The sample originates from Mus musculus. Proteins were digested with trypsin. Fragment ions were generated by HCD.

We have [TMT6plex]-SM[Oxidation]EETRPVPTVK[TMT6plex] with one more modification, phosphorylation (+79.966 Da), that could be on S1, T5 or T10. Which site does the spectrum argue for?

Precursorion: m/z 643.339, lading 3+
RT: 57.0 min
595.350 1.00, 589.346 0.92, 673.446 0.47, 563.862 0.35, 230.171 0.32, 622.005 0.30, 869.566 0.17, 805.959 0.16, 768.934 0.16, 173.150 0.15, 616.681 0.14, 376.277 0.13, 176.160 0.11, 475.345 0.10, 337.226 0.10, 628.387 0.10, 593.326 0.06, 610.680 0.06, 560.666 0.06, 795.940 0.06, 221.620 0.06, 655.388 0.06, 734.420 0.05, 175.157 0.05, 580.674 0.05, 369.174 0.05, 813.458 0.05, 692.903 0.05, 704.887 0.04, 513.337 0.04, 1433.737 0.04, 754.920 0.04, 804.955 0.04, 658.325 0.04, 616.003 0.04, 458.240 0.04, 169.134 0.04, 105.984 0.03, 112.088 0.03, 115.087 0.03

The site that agrees with y8++ at 563.862, y9++ at 628.387 and y10++ at 692.903 is S1 and not T5. Localization to S1 is in line with y8++ at 563.862, y4 at 673.446 and y6 at 869.566; localization to T10 is not. [TMT6plex]-S[Phospho]M[Oxidation]EETRPVPTVK[TMT6plex], modified at S1.

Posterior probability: 98%
Ion assignments:
  112.088 imm. R-NH3
  230.171 tag ion
  337.226 y4++
  369.174 a1
  376.277 y1
  475.345 y2
  513.337 y7++
  563.862 y8++
  610.680 parent-H3PO4+++
  622.005 parent-CH4SO+++
  628.387 y9++
  673.446 y4
  692.903 y10++
  869.566 y6